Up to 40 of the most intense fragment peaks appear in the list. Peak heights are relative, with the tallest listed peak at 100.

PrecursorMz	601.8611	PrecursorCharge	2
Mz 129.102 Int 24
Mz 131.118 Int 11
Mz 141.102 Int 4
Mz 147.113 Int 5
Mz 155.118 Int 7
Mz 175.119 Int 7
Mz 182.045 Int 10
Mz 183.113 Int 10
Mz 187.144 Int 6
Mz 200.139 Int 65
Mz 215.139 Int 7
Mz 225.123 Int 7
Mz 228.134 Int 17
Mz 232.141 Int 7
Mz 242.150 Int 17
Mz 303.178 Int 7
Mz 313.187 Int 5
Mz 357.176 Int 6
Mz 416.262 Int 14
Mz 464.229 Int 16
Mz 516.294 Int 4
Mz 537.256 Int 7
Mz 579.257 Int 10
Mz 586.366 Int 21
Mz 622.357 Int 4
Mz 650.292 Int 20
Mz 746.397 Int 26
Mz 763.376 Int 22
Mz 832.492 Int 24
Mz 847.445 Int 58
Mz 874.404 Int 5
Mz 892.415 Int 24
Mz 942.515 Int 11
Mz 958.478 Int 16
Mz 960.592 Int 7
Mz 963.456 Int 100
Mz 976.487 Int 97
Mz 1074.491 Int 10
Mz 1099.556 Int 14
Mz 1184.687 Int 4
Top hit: EIKPILAYAGK
Conf.: 0.90
Elemental formula: C57H95N13O15
Calculated monoisotopic mass: 1201.7071 Da
Precursor mass error: +0.5 ppm
Matched intensity: 10%
Backbone bonds with an ion: 4 of 10
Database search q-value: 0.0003
Protein match: Cytochrome b5 domain-containing protein 1 (g.11296, A0A1B6FRZ1)
Residues: 71-81
Observed mass: 1201.708 Da
Ion assignments: 832.49 is y8; 129.10 is y1-H2O; 960.59 is y9; 225.12 is b2-H2O; 215.14 is a2; 147.11 is y1; 622.36 is y6
Probably mixed in: NIETC[Carbamidomethyl]GILAGR (2+), giving 175.12 is y1; 228.13 is b2; 232.14 is y2; 303.18 is y3; 357.18 is b3; 416.26 is y4; 586.37 is y6; 746.40 is y7; 847.45 is y8; 976.49 is y9

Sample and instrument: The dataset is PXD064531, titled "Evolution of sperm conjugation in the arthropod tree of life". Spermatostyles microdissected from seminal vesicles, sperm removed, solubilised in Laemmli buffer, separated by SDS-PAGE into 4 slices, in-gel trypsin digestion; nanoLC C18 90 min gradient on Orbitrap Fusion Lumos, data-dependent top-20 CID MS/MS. Enzyme: trypsin. Instrument = Orbitrap Fusion Lumos.